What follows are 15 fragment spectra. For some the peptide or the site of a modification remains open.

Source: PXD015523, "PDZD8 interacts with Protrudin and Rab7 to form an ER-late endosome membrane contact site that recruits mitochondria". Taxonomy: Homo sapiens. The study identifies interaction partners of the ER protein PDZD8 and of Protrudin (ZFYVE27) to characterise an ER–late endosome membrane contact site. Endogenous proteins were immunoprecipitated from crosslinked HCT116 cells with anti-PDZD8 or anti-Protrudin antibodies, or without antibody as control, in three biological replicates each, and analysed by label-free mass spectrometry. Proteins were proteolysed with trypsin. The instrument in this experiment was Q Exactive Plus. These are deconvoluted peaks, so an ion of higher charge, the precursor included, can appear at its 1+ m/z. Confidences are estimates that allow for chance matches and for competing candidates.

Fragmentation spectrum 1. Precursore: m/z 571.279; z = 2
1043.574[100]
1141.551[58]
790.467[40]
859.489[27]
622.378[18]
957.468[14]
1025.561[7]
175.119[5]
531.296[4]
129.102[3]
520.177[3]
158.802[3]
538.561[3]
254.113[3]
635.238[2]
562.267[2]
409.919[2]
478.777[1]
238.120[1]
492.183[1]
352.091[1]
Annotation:
| m/z | ion |
|---|---|
| 175.119 | y1+ |
| 622.378 | y5+ |
| 790.467 | y7+ |
| 957.468 | y8+ |
| 352.091 | b3+ |
| 520.177 | b5+ |
| 859.489 | y8-H3PO4+ |
| 478.777 | y9-H3PO4++ |
| 254.113 | b3-H3PO4+ |
| 492.183 | a5+ |
| 1141.551 | p+ |
Interpretation: SPS(+79.97)PAPPPRR
Confidence: 0.99
PTMs: phosphorylation on S3
Share of listed intensity explained: 57%

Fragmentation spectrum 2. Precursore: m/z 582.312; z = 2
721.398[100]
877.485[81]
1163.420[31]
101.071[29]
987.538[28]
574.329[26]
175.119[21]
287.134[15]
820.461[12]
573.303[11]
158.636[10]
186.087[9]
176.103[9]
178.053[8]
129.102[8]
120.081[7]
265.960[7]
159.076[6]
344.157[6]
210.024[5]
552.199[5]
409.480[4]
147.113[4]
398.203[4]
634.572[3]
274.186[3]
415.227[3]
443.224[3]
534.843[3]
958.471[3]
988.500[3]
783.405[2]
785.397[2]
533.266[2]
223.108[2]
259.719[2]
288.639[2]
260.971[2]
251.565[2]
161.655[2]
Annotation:
| m/z | ion |
|---|---|
| 175.119 | y1+ |
| 274.186 | y2+ |
| 574.329 | y5+ |
| 721.398 | y6+ |
| 820.461 | y7+ |
| 877.485 | y8+ |
| 159.076 | b2+ |
| 287.134 | b3+ |
| 344.157 | b4+ |
| 443.224 | b5+ |
| 987.538 | y9-H2O+ |
| 415.227 | a5+ |
| 573.303 | p-H2O++ |
| 186.087 | GQ internal |
| 101.071 | imm Q |
| 120.081 | imm F |
Interpretation: TGQGVFSNVVR
Confidence: 0.99
PTMs: none
Share of listed intensity explained: 74%

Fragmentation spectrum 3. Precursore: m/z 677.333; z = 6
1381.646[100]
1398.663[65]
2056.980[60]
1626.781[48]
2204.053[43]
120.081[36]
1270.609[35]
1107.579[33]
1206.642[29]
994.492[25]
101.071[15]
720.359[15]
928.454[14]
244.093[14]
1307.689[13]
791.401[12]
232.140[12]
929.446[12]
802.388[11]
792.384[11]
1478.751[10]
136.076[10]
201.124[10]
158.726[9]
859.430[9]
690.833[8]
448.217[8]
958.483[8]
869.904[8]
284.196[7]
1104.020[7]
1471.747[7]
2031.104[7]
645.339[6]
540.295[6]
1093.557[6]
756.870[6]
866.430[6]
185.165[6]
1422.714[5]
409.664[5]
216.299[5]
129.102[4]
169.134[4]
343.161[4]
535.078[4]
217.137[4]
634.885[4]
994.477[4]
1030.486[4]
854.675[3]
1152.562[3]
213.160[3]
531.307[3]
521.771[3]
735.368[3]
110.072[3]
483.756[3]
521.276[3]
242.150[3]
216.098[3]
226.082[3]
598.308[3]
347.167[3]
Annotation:
| m/z | ion |
|---|---|
| 232.140 | y2+ |
| 720.359 | y7+ |
| 791.401 | y8+ |
| 928.454 | y9+ |
| 521.276 | y10++ |
| 1270.609 | y12+ |
| 1398.663 | y13+ |
| 1626.781 | y15+ |
| 448.217 | b8++ |
| 994.492 | b9+ |
| 1107.579 | b10+ |
| 1206.642 | b11+ |
| 1307.689 | b12+ |
| 1422.714 | b13+ |
| 1152.562 | b21++ |
| 1381.646 | y13-NH3+ |
| 690.833 | y13-H2O++ |
| 645.339 | b12-H2O++ |
| 185.165 | VI-CO internal |
| 201.124 | VT internal |
| 213.160 | VI internal |
| 216.098 | QD-CO internal |
| 242.150 | IQ internal |
| 244.093 | QD internal |
| 343.161 | VQD internal |
| 101.071 | imm Q |
| 110.072 | imm H |
| 120.081 | imm F |
| 136.076 | imm Y |
Interpretation: SADHKNLEVIVTN(+0.98)GYDKDGFVQDIQNDIHASSSLNGR as its M+1 isotope
Confidence: 0.70
Other possibilities: SADHKNLEVIVTNGYDKDGFVQDIQNDIHASSSLNGR as its M+2 isotope - 0.10; SADHKNLEVIVTNGYDKDGFVQDIQ(+0.98)NDIHASSSLNGR as its M+1 isotope - 0.05
The 1 Da shift has two readings: isotope or deamidation.

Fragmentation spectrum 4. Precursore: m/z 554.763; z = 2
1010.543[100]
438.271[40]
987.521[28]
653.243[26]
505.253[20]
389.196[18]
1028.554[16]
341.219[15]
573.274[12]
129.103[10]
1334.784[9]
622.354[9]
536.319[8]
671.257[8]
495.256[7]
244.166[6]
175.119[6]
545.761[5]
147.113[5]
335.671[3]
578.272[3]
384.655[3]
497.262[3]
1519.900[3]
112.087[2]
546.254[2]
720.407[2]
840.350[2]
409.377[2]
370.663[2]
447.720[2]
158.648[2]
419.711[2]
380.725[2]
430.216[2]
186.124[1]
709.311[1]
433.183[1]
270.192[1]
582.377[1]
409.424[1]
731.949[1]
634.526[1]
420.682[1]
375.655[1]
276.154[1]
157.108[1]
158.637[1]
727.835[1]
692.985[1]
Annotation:
| m/z | ion |
|---|---|
| 147.113 | y1+ |
| 244.166 | y2+ |
| 341.219 | y3+ |
| 438.271 | y4+ |
| 622.354 | y6+ |
| 671.257 | b5+ |
| 384.655 | b6++ |
| 433.183 | b7++ |
| 129.103 | y1-H2O+ |
| 389.196 | b3-H3PO4+ |
| 573.274 | b5-H3PO4+ |
| 653.243 | b5-H2O+ |
| 335.671 | b6-H3PO4++ |
| 375.655 | b6-H2O++ |
| 545.761 | p-H2O++ |
| 546.254 | p-NH3++ |
| 112.087 | imm R-NH3 |
Interpretation: RYS(+79.97)PSPPPK
Confidence: 0.99
PTMs: phosphorylation on S3
Share of listed intensity explained: 41%

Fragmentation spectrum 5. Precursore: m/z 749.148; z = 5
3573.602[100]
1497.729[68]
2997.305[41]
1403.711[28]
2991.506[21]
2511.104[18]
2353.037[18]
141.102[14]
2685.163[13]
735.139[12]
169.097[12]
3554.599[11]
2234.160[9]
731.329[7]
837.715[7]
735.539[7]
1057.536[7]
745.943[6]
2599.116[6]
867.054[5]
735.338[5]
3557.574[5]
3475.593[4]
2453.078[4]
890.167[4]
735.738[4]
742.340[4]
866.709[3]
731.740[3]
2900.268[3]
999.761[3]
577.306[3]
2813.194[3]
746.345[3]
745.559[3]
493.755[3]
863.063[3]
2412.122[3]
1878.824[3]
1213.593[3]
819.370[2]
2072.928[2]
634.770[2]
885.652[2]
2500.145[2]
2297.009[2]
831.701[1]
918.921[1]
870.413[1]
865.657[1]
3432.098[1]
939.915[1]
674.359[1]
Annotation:
| m/z | ion |
|---|---|
| 1403.711 | y14+ |
| 1878.824 | y19+ |
| 939.915 | y19++ |
| 2353.037 | y25+ |
| 2511.104 | y27+ |
| 837.715 | y27+++ |
| 866.709 | y28+++ |
| 2685.163 | y29+ |
| 2813.194 | y31+ |
| 2900.268 | y32+ |
| 2997.305 | y33+ |
| 999.761 | y33+++ |
| 3573.602 | y38+ |
| 169.097 | b2+ |
| 493.755 | b10++ |
| 1057.536 | b11+ |
| 2500.145 | y28-H3PO4+ |
| 3475.593 | y38-H3PO4+ |
| 1213.593 | b13-H2O+ |
| 141.102 | a2+ |
| 577.306 | PQTHL internal |
| 674.359 | PPQTHL internal |
Interpretation: APPQTHLPSGASSGTGSASATHGGGS(+79.97)PPGTRGPGASVHDR
Confidence: 0.50
Other possibilities: APPQTHLPSGASSGTGSASATHGGGSPPGTRGPGAS(+79.97)VHDR - 0.15
Same sequence; the site is what is uncertain.

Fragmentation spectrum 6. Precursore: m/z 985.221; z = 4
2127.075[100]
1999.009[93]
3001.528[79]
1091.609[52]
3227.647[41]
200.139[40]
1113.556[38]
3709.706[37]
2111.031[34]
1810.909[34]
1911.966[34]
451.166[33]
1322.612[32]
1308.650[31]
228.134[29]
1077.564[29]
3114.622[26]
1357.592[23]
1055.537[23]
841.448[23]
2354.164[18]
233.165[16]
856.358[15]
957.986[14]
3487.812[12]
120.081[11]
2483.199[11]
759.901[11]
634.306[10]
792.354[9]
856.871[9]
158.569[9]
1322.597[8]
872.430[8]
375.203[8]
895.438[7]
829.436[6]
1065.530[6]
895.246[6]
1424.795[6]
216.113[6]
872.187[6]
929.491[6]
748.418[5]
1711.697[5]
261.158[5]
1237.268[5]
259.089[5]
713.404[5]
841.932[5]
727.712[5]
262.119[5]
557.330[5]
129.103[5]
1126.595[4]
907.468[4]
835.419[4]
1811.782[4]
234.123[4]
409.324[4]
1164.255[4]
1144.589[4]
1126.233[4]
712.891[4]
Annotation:
| m/z | ion |
|---|---|
| 1091.609 | y10+ |
| 1424.795 | y13+ |
| 712.891 | y13++ |
| 748.418 | y14++ |
| 841.448 | y16++ |
| 1810.909 | y17+ |
| 1911.966 | y18+ |
| 1999.009 | y19+ |
| 2127.075 | y20+ |
| 1113.556 | y21++ |
| 872.430 | y24+++ |
| 3709.706 | y33+ |
| 1237.268 | y33+++ |
| 228.134 | b2+ |
| 1322.612 | b11+ |
| 1711.697 | b14+ |
| 856.358 | b14++ |
| 129.103 | y1-H2O+ |
| 1055.537 | y20-NH3++ |
| 200.139 | a2+ |
| 120.081 | imm F |
Interpretation: NIMTQQKDSFEMEEVQSTEGEAPHVPATYQLGLTK as its M+1 isotope
Confidence: 0.90
PTMs: none
Share of listed intensity explained: 52%

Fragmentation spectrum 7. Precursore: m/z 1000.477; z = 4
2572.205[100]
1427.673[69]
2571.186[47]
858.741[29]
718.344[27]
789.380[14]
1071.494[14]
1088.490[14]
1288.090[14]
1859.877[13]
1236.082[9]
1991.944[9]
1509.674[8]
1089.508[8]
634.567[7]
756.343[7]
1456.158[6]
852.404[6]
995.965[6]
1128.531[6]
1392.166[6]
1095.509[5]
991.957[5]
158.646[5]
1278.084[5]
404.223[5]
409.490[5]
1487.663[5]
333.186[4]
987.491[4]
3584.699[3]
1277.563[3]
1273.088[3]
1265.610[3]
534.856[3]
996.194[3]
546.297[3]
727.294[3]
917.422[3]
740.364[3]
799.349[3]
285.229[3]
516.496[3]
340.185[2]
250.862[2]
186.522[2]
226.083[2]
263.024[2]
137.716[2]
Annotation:
| m/z | ion |
|---|---|
| 333.186 | y3+ |
| 404.223 | y4+ |
| 718.344 | y8+ |
| 789.380 | y9+ |
| 917.422 | y10+ |
| 1088.490 | y12+ |
| 1427.673 | y15+ |
| 546.297 | b4+ |
| 1859.877 | b16+ |
| 1128.531 | b20++ |
| 1236.082 | b22++ |
| 2572.205 | b23+ |
| 1456.158 | b26++ |
| 1071.494 | y12-NH3+ |
| 756.343 | y16-NH3++ |
| 1278.084 | b23-NH3++ |
| 995.965 | p-H2O++++ |
| 996.194 | p-NH3++++ |
| 340.185 | PIE internal |
Interpretation: FREIQQELSSGRNEGQLN(-17.03)GETNTPIEGNQAGDAAASAR
Confidence: 0.30

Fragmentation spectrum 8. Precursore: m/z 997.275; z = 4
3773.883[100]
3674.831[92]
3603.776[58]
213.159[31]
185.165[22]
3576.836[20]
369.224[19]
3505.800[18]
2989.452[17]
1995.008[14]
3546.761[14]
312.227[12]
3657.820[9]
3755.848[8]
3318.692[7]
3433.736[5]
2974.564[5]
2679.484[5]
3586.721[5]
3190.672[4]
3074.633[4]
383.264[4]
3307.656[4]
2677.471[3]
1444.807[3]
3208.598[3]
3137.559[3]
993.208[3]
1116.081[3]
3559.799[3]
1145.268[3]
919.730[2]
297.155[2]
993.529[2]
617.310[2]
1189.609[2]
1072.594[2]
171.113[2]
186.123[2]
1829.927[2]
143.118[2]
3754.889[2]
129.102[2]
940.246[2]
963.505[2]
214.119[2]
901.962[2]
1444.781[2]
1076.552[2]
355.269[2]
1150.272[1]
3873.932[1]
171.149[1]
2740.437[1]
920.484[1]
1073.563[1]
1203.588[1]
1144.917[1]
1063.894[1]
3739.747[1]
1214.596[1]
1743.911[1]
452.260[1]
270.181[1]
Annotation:
| m/z | ion |
|---|---|
| 369.224 | y3+ |
| 1072.594 | y9+ |
| 1444.807 | y12+ |
| 1444.781 | y25++ |
| 963.505 | y25+++ |
| 3074.633 | y27+ |
| 1063.894 | y28+++ |
| 3318.692 | y29+ |
| 1144.917 | y30+++ |
| 3546.761 | y31+ |
| 3603.776 | y32+ |
| 3674.831 | y33+ |
| 3773.883 | y34+ |
| 213.159 | b2+ |
| 312.227 | b3+ |
| 383.264 | b4+ |
| 452.260 | y4-H3PO4+ |
| 1743.911 | y15-NH3+ |
| 3505.800 | y32-H3PO4+ |
| 3576.836 | y33-H3PO4+ |
| 3657.820 | y33-NH3+ |
| 3755.848 | y34-H2O+ |
| 185.165 | a2+ |
| 355.269 | a4+ |
| 143.118 | VA-CO internal |
| 171.113 | VA internal |
| 270.181 | VVA internal |
Interpretation: IVVAGNNEDVSFSRPADLDLIQSTPFKPLALKT(+79.97)PPR
Confidence: 0.85
PTMs: phosphorylation on T33
Share of listed intensity explained: 79%

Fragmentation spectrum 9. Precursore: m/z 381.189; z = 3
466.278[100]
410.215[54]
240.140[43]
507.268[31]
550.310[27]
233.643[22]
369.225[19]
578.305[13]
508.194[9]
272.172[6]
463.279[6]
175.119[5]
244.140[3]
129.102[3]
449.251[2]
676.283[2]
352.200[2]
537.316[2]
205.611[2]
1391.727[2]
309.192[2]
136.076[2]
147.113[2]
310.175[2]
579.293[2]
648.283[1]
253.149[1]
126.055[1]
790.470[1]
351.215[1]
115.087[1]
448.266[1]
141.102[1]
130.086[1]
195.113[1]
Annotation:
| m/z | ion |
|---|---|
| 175.119 | y1+ |
| 272.172 | y2+ |
| 369.225 | y3+ |
| 466.278 | y4+ |
| 233.643 | y4++ |
| 537.316 | y5+ |
| 244.140 | b2+ |
| 508.194 | b4+ |
| 676.283 | b6+ |
| 351.215 | y3-H2O+ |
| 352.200 | y3-NH3+ |
| 448.266 | y4-H2O+ |
| 449.251 | y4-NH3+ |
| 410.215 | b4-H3PO4+ |
| 205.611 | b4-H3PO4++ |
| 507.268 | b5-H3PO4+ |
| 578.305 | b6-H3PO4+ |
| 648.283 | a6+ |
| 195.113 | PP internal |
Interpretation: RSPS(+79.97)PAPPPR
Confidence: 0.85
Other possibilities: RS(+79.97)PSPAPPPR - 0.05
Same sequence; the site is what is uncertain.
PTMs: phosphorylation on S4
Share of listed intensity explained: 74%

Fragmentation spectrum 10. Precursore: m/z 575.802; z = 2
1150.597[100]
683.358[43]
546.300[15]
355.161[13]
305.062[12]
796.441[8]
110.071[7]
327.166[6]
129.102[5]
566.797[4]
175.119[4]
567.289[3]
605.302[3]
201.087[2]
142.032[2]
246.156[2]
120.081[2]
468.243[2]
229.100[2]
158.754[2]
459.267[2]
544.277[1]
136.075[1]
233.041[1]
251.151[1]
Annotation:
| m/z | ion |
|---|---|
| 175.119 | y1+ |
| 459.267 | y4+ |
| 546.300 | y5+ |
| 683.358 | y6+ |
| 796.441 | y7+ |
| 355.161 | b4+ |
| 468.243 | b5+ |
| 605.302 | b6+ |
| 327.166 | a4+ |
| 566.797 | p-H2O++ |
| 567.289 | p-NH3++ |
| 1150.597 | p+ |
| 251.151 | IH internal |
| 110.071 | imm H |
Interpretation: SN(-17.03)GLIHSANVR
Confidence: 0.70

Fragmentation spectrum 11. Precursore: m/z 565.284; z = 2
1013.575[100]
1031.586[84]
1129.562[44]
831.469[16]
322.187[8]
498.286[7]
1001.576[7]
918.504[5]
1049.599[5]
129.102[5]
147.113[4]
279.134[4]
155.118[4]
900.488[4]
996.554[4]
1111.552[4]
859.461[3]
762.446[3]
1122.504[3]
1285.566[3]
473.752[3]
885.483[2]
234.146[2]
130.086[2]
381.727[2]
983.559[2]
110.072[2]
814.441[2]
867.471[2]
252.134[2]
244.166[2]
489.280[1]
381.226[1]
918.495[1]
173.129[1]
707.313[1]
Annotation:
| m/z | ion |
|---|---|
| 147.113 | y1+ |
| 234.146 | y2+ |
| 762.446 | y7+ |
| 381.727 | y7++ |
| 129.102 | y1-H2O+ |
| 130.086 | y1-NH3+ |
| 831.469 | y8-H3PO4+ |
| 918.504 | y9-H3PO4+ |
| 885.483 | b9-H3PO4+ |
| 173.129 | a2+ |
| 1129.562 | p+ |
Interpretation: LSS(+79.97)LRASTSK
Confidence: 0.75
Other possibilities: LS(+79.97)SLRASTSK - 0.10
Same sequence; the site is what is uncertain.

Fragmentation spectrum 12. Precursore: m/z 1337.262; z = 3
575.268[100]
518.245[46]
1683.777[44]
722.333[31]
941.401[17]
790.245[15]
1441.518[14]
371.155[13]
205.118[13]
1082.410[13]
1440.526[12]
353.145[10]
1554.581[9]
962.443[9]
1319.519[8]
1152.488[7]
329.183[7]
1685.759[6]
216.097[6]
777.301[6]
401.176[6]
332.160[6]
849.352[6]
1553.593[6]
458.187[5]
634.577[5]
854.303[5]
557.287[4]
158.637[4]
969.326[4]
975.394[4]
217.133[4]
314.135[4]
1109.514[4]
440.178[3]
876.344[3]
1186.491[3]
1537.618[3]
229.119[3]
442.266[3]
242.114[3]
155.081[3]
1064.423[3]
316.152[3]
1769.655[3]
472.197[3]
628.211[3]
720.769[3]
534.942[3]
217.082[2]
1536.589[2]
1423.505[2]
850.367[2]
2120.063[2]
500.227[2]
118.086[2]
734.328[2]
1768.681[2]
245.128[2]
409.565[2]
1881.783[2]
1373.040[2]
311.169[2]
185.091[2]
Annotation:
| m/z | ion |
|---|---|
| 118.086 | y1+ |
| 205.118 | y2+ |
| 518.245 | y5+ |
| 575.268 | y6+ |
| 722.333 | y7+ |
| 1152.488 | y11+ |
| 1683.777 | y16+ |
| 854.303 | b7+ |
| 969.326 | b8+ |
| 1082.410 | b9+ |
| 1440.526 | b12+ |
| 1553.593 | b13+ |
| 1768.681 | b15+ |
| 1881.783 | b16+ |
| 316.152 | y3-H2O+ |
| 500.227 | y5-H2O+ |
| 1064.423 | b9-H2O+ |
| 1423.505 | b12-NH3+ |
| 1536.589 | b13-NH3+ |
| 155.081 | GP internal |
| 185.091 | PS internal |
| 216.097 | SQ internal |
| 217.082 | TD internal |
| 217.133 | PF-CO internal |
| 229.119 | DL internal |
| 242.114 | GPS internal |
| 245.128 | PF internal |
| 311.169 | ISQ-H2O internal |
| 314.135 | PSE internal |
| 329.183 | ISQ internal |
| 332.160 | PFS internal |
| 371.155 | GPSE internal |
| 442.266 | ISQL internal |
| 458.187 | DLDN internal |
| 1441.518 | b12+ 13C |
Interpretation: YTDDTEEDLDNEISQLIDSQPFSSISDDLFGPSESV as its M+2 isotope
Confidence: 0.90
PTMs: none
Share of listed intensity explained: 72%

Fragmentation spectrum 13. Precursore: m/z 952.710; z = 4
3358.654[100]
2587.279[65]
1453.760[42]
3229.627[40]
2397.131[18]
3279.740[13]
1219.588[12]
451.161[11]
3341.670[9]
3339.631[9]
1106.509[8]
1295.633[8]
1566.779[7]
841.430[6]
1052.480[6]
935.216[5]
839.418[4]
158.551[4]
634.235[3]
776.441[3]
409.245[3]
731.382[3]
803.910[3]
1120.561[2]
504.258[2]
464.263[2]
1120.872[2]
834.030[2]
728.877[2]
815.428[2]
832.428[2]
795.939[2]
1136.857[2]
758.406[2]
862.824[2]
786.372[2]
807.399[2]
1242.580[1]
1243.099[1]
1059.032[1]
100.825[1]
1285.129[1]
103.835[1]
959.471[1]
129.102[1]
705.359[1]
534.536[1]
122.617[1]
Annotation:
| m/z | ion |
|---|---|
| 1059.032 | y19++ |
| 731.382 | b6+ |
| 832.428 | b7+ |
| 1106.509 | b9+ |
| 1219.588 | b10+ |
| 129.102 | y1-H2O+ |
| 1453.760 | y13-NH3+ |
Interpretation: RNAEFLTC(+57.02)NIPTSN(+0.98)ASNNMVTTEKVENGQEPVIK as its M+1 isotope
Confidence: 0.30
Other possibilities: RNAEFLTC(+57.02)NIPTSNASNNMVTTEKVEN(+0.98)GQEPVIK as its M+1 isotope - 0.15; RNAEFLTC(+57.02)NIPTSNASNNMVTTEKVENGQEPVIK as its M+2 isotope - 0.10
The 1 Da shift has two readings: isotope or deamidation.

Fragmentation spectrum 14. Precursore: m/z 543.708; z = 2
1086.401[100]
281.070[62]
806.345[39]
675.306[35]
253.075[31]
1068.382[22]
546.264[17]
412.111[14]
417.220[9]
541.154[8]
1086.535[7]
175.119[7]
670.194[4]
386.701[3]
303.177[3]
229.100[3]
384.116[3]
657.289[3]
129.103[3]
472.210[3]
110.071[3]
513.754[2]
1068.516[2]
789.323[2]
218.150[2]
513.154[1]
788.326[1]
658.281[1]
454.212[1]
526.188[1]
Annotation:
| m/z | ion |
|---|---|
| 175.119 | y1+ |
| 303.177 | y2+ |
| 417.220 | y3+ |
| 546.264 | y4+ |
| 675.306 | y5+ |
| 806.345 | y6+ |
| 472.210 | y7++ |
| 281.070 | b2+ |
| 412.111 | b3+ |
| 541.154 | b4+ |
| 670.194 | b5+ |
| 657.289 | y5-H2O+ |
| 658.281 | y5-NH3+ |
| 789.323 | y6-NH3+ |
| 253.075 | a2+ |
| 384.116 | a3+ |
| 110.071 | imm H |
Interpretation: C(+39.99)HMEENQR
Confidence: 0.90
PTMs: cyclised carbamidomethylation on C1
Share of listed intensity explained: 62%

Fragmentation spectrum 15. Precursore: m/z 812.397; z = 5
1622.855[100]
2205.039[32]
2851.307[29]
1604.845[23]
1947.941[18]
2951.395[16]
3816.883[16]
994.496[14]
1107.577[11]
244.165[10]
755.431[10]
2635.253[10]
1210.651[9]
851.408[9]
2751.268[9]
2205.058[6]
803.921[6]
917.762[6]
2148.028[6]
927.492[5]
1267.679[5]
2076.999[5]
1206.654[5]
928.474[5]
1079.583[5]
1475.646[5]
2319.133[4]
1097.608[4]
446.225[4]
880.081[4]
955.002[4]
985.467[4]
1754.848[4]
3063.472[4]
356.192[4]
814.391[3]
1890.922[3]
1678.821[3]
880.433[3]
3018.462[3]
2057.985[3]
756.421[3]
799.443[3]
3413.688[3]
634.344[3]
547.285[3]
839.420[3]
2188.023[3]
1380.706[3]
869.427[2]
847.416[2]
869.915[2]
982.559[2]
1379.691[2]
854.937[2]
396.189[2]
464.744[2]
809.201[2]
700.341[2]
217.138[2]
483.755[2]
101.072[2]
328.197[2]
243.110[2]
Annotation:
| m/z | ion |
|---|---|
| 928.474 | y9+ |
| 1754.848 | y16+ |
| 2751.268 | y25+ |
| 917.762 | y25+++ |
| 2951.395 | y27+ |
| 994.496 | b9+ |
| 1107.577 | b10+ |
| 1206.654 | b11+ |
| 2057.985 | b19+ |
| 2205.039 | b20+ |
| 869.427 | y16-NH3++ |
| 2188.023 | b20-NH3+ |
| 1079.583 | a10+ |
| 356.192 | IQN internal |
| 101.072 | imm Q |
Interpretation: SADHKNLEVIVTN(+0.98)GYDKDGFVQDIQNDIHASSSLNGR
Confidence: 0.35
Other possibilities: SADHKNLEVIVTNGYDKDGFVQDIQNDIHASSSLN(+0.98)GR - 0.05
Same sequence; the site is what is uncertain.